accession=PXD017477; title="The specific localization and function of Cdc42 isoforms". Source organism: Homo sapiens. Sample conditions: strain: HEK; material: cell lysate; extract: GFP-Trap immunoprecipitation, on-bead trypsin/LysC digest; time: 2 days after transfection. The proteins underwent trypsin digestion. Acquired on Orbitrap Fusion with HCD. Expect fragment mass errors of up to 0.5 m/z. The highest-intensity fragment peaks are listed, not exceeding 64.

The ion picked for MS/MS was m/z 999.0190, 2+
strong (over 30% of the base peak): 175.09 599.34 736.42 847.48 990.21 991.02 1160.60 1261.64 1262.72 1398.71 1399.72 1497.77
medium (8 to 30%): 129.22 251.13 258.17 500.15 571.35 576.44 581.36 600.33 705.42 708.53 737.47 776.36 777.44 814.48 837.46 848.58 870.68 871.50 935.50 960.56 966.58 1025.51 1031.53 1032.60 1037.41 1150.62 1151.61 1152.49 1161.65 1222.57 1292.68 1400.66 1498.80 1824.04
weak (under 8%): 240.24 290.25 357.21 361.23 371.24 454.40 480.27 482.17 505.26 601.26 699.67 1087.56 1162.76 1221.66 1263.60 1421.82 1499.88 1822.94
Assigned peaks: 175.09 is y1 +R | 290.25 is y2 +D | 505.26 is y4 +SK | 576.44 is y5 +A | 705.42 is y6 +E | 776.36 is y7 +A | 847.48 is y8 +A | 960.56 is y9 +L | 1031.53 is y10 +A | 1160.60 is y11 +E | 1261.64 is y12 +T | 1398.71 is y13 +H | 699.67 is y13 2+ | 1497.77 is y14 +V | 870.68 is y16 2+ +LE | 258.17 is b2 +KE | 371.24 is b3 +L | 500.15 is b4 +E | 599.34 is b5 +V | 736.42 is b6 +H | 837.46 is b7 +T | 966.58 is b8 +E | 1037.41 is b9 +A | 1150.62 is b10 +L | 1221.66 is b11 +A | 1292.68 is b12 +A | 1421.82 is b13 +E | 1822.94 is b17 | 240.24 is b2-H2O | 482.17 is b4-H2O | 581.36 is b5-H2O | 571.35 is a5 | 708.53 is a6 | 990.21 is precursor-H2O 2+ | 600.33 is b5 M+1 | 737.47 is b6 M+1 | 848.58 is y8 M+1 | 1032.60 is y10 M+1 | 1161.65 is y11 M+1 | 1262.72 is y12 M+1 | 1399.72 is y13 M+1 | 1498.80 is y14 M+1 | 1824.04 is b17 M+1
Candidate: KELEVHTEALAAEASKDR [very high]
Elemental formula: C84H141N25O31
Calculated monoisotopic mass: 1996.0225 Da
Precursor mass error: +0.5 ppm
Protein: Serine/threonine-protein kinase MRCK alpha (CDC42BPA, Q5VT25)
Observed mass: 1996.023 Da